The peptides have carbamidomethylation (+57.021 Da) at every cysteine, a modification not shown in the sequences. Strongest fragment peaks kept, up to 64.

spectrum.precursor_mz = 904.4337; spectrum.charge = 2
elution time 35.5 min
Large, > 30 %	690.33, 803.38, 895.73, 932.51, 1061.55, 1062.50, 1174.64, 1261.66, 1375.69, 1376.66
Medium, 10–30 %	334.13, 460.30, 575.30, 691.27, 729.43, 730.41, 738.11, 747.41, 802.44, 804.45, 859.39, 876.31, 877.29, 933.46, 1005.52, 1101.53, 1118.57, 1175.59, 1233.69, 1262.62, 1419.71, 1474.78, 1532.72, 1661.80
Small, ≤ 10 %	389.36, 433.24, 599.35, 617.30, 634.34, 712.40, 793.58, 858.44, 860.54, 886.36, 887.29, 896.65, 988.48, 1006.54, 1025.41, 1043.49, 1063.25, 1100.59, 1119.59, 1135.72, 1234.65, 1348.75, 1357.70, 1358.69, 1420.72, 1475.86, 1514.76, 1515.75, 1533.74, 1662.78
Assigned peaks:
- 1061.55: y9
- 1375.69: y12
- 932.51: y8
- 690.33: y6
- 895.73: precursor-H2O 2+
- 1261.66: y11
- 1174.64: y10
- 803.38: y7
- 1062.50: y9 isotope
- 1376.66: y12 isotope
- 1118.57: b10
- 876.31: b8 or y15 2+
- 730.41: b7-NH3
- 747.41: b7
- 1474.78: y13
- 1262.62: y11 isotope
- 1661.80: b15
- 1233.69: b11
- 729.43: b7-H2O
- 575.30: y5
- 1005.52: b9
- 859.39: b8-NH3
- 933.46: y8 isotope
- 1101.53: b10-NH3
- 1532.72: b14
- 691.27: y6 isotope
- 738.11: y13 2+
- 1419.71: b13
- 1175.59: y10 isotope
- 804.45: y7 isotope
- 802.44: y14 2+
- 460.30: y4
- 334.13: b3
- 1348.75: b12
- 433.24: b4
- 1119.59: b10 isotope
- 1662.78: b15 isotope
- 389.36: y3
- 793.58: y14-H2O 2+
- 1043.49: y9-H2O
- 1533.74: b14 isotope
- 1475.86: y13 isotope
- 1100.59: b10-H2O
- 1358.69: y12-NH3
- 617.30: b6-NH3
- 1234.65: b11 isotope
- 1006.54: b9 isotope
- 1514.76: b14-H2O
- 988.48: b9-NH3
- 634.34: b6
- 1420.72: b13 isotope
- 858.44: b8-H2O
- 860.54: b8-NH3 isotope
- 1357.70: y12-H2O
Potential peptides:
  GFEVNSLEELDDALEK | 99%
PTMs: none; Share of listed intensity explained: 94%; Backbone bonds with an ion: 14 of 15; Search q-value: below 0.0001; Precursor neutral mass: 1806.853 Da; Order taken from the database: G1-F2

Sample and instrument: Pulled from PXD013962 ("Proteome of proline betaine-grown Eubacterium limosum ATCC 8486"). Species of origin: Eubacterium limosum. Digestion protease: trypsin. The measurements were made on Orbitrap Fusion. Expect fragment mass errors of up to 0.5 m/z.